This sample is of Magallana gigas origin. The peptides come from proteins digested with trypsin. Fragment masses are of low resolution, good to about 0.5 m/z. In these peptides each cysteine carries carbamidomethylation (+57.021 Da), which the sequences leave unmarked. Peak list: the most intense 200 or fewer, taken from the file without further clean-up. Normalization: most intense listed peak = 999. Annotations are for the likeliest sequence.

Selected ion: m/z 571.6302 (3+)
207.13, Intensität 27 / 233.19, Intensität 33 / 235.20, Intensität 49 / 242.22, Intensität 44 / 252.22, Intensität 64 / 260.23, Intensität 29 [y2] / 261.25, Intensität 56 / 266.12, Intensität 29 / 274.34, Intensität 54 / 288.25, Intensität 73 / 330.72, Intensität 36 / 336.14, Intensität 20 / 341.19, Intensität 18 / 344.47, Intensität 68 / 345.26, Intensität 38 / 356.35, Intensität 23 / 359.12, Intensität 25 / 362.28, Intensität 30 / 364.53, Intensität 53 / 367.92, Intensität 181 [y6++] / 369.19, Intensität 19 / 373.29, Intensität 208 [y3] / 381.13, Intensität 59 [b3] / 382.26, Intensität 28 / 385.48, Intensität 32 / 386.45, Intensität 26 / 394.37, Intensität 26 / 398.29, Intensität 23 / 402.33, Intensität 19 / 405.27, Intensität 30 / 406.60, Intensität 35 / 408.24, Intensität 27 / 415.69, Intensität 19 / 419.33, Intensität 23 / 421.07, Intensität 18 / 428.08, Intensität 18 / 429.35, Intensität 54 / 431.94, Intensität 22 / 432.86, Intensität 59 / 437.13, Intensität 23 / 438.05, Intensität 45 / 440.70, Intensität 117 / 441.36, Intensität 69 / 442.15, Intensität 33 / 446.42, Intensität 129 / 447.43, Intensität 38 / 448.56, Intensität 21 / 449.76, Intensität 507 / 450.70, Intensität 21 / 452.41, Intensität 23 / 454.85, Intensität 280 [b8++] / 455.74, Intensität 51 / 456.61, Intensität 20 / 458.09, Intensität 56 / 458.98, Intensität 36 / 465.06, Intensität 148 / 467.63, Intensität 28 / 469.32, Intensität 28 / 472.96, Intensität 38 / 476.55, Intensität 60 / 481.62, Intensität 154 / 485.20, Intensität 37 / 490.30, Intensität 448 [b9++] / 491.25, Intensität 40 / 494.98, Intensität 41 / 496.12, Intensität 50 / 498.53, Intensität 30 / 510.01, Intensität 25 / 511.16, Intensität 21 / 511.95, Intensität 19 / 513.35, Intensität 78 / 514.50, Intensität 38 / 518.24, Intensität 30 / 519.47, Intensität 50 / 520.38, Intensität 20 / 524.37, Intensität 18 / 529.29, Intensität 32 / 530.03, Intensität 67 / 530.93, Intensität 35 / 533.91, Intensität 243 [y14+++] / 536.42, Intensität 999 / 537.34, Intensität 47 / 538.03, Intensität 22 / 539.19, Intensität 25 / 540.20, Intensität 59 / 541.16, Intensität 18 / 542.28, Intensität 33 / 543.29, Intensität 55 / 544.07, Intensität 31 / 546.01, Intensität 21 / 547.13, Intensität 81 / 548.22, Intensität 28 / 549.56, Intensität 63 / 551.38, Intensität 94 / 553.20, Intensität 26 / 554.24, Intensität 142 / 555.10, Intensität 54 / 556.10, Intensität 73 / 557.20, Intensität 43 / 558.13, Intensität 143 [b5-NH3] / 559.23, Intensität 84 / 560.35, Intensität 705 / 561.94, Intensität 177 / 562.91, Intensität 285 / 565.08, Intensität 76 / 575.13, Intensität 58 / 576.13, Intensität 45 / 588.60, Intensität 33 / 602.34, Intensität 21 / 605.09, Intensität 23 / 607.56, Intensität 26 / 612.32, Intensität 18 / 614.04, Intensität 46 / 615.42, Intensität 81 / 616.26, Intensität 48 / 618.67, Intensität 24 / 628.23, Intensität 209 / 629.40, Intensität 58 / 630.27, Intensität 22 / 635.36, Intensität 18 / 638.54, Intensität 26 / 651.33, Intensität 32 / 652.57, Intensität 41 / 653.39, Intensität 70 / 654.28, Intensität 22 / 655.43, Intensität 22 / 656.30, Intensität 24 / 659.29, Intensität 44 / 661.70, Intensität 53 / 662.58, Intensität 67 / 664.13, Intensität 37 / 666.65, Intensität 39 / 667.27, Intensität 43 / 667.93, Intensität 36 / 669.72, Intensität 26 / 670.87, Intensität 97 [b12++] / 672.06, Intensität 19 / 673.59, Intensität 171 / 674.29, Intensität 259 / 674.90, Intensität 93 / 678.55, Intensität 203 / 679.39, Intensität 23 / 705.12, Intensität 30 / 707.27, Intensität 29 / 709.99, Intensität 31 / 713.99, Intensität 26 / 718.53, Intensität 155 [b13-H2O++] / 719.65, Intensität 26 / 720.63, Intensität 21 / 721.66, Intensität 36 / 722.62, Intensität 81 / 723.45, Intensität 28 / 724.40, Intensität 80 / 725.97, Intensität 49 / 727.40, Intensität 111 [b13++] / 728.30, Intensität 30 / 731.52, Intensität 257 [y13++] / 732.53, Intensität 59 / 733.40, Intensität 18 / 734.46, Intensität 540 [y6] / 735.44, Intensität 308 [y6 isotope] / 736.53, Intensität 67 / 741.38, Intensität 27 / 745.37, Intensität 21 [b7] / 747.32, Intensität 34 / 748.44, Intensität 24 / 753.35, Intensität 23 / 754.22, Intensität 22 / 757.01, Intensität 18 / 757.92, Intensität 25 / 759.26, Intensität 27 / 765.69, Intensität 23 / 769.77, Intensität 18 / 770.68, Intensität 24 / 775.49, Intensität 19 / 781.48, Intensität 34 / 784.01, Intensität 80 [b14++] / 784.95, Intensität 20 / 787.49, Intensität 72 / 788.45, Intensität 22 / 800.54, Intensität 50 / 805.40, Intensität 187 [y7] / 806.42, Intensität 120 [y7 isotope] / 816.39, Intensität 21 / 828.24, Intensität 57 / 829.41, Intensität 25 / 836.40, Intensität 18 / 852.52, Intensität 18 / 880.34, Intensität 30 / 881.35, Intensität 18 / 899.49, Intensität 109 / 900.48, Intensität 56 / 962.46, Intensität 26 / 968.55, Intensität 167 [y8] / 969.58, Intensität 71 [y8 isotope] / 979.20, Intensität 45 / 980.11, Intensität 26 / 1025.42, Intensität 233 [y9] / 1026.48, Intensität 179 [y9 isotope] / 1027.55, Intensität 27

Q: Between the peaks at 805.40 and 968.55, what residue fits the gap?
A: The gap equals 163.15 and corresponds to tyrosine (Y), which has a residue mass of 163.06.

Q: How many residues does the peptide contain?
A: The peptide is 15 residues long.

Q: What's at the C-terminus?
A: It is lysine (K).

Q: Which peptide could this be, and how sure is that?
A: NHEGHIGYAPYTILK
Certainty: firm
Could also be: none close